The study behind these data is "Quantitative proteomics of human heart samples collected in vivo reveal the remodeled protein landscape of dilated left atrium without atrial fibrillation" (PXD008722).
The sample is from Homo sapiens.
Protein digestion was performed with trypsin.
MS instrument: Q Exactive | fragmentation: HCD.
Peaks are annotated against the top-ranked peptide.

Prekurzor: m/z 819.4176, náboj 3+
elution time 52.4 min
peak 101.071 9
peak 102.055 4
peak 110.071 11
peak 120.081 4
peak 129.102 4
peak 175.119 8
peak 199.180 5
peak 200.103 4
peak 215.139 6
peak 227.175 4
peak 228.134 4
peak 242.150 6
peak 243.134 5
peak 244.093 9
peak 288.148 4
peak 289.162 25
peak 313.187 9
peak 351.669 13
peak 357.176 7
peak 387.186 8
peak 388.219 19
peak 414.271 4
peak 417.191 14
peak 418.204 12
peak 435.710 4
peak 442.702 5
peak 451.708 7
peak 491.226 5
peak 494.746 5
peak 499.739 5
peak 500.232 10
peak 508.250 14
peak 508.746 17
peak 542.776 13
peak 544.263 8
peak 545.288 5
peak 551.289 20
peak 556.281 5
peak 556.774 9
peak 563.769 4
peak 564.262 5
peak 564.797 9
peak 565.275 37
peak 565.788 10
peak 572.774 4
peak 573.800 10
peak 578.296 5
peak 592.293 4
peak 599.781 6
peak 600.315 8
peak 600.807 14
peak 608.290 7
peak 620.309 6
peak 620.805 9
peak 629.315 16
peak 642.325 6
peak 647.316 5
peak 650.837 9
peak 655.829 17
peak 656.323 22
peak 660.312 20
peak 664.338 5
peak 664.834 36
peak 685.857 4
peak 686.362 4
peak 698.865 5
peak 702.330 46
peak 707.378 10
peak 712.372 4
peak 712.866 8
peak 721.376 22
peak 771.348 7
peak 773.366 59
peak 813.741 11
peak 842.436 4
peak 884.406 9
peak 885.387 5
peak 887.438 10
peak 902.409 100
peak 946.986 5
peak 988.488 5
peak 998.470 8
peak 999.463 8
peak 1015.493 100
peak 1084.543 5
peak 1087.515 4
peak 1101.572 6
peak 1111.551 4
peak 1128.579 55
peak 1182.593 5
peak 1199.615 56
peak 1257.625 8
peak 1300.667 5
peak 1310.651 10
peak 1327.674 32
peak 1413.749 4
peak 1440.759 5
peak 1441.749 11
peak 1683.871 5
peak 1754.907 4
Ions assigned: [(175.119, "y1 +R"), (289.162, "y2 +N"), (418.204, "y3 +E"), (565.275, "y4 +F"), (702.330, "y5 +H"), (351.669, "y5²⁺"), (773.366, "y6 +A"), (387.186, "y6²⁺"), (902.409, "y7 +E"), (451.708, "y7²⁺"), (1015.493, "y8 +I"), (508.250, "y8²⁺"), (1128.579, "y9 +L"), (564.797, "y9²⁺"), (1199.615, "y10 +A"), (600.315, "y10²⁺"), (1327.674, "y11 +Q"), (664.338, "y11²⁺"), (1440.759, "y12 +L"), (288.148, "b2 +RM"), (417.191, "b3 +E"), (545.288, "b4 +K"), (660.312, "b5 +D"), (887.438, "b7 +LN"), (508.746, "b8²⁺ +E"), (1257.625, "b10 +LQ"), (629.315, "b10²⁺"), (664.834, "b11²⁺ +A"), (1441.749, "b12 +L"), (721.376, "b12²⁺"), (1683.871, "b14 +IE"), (842.436, "b14²⁺"), (1754.907, "b15 +A"), (1084.543, "b18²⁺ +HFE"), (884.406, "y7-H2O"), (885.387, "y7-NH3"), (442.702, "y7-H2O²⁺"), (1182.593, "y10-NH3"), (435.710, "b7-NH3²⁺"), (998.470, "b8-H2O"), (999.463, "b8-NH3"), (499.739, "b8-H2O²⁺"), (500.232, "b8-NH3²⁺"), (1111.551, "b9-H2O"), (556.281, "b9-H2O²⁺"), (556.774, "b9-NH3²⁺"), (620.309, "b10-H2O²⁺"), (620.805, "b10-NH3²⁺"), (1310.651, "b11-H2O"), (655.829, "b11-H2O²⁺"), (656.323, "b11-NH3²⁺"), (712.372, "b12-H2O²⁺"), (712.866, "b12-NH3²⁺"), (1413.749, "a12"), (813.741, "prec-NH3³⁺"), (199.180, "int. LI-CO"), (200.103, "int. QA"), (215.139, "int. EL-CO"), (227.175, "int. LI"), (228.134, "int. LN"), (242.150, "int. LQ"), (243.134, "int. EL"), (244.093, "int. NE"), (313.187, "int. LQA"), (357.176, "int. LNE"), (101.071, "immonium Q"), (102.055, "immonium E"), (110.071, "immonium H"), (120.081, "immonium F")]
Proposed peptides:
#1 RMEKDLNELQALIEAHFENR | 99%
Modified residues: none | Molecular formula: C105H170N32O34S | Monoisotopic mass: 2455.2278 Da | Bond coverage: 17 of 19 | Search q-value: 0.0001 | Protein: Troponin T, cardiac muscle (TNNT2, P45379) | Residues: 104-123 | Stretches of unproven order: R1-M2, L6-N7